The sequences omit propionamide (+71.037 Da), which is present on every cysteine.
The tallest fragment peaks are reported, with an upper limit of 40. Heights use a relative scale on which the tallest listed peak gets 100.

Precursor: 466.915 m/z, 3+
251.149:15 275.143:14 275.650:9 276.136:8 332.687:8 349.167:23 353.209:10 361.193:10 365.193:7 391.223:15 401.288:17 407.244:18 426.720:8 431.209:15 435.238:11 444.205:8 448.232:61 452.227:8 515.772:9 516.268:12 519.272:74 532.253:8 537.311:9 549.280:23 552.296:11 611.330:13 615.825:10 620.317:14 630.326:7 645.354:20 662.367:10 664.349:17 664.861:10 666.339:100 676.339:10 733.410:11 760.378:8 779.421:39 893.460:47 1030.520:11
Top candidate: APSLHNLFAVCR (0.99)
Modified residues: only the fixed ones; Molecular formula: C62H99N19O16S; Explained intensity: 68%; Backbone bonds with an ion: 9 of 11; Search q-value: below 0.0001; Protein: Auxilin (DNAJC6, O75061); Species: Homo sapiens; Observed mass: 1397.723 Da; Cleavage: one end was not made by the enzyme
Ion assignments: y5 666.339; y4 519.272; y3 448.232; y7 893.460; y6 779.421; y2 349.167; int. PSLHN 549.280; y11^2 664.349; y3-17 431.209; int. LH 251.149; b6 620.317; y8 1030.520; b7 733.410; int. PSLH 435.238; int. PSLHNL 662.367; y10^2 615.825; y8^2 515.772; int. SLHN 452.227; int. LHN 365.193

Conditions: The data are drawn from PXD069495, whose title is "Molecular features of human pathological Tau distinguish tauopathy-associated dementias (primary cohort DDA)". Organism of origin: Homo sapiens. Sample conditions: material: cerebral cortex; clinical group: chronic traumatic encephalopathy; extract: sarkosyl-insoluble fraction. Enzyme: trypsin. Instrument for these spectra: timsTOF Pro.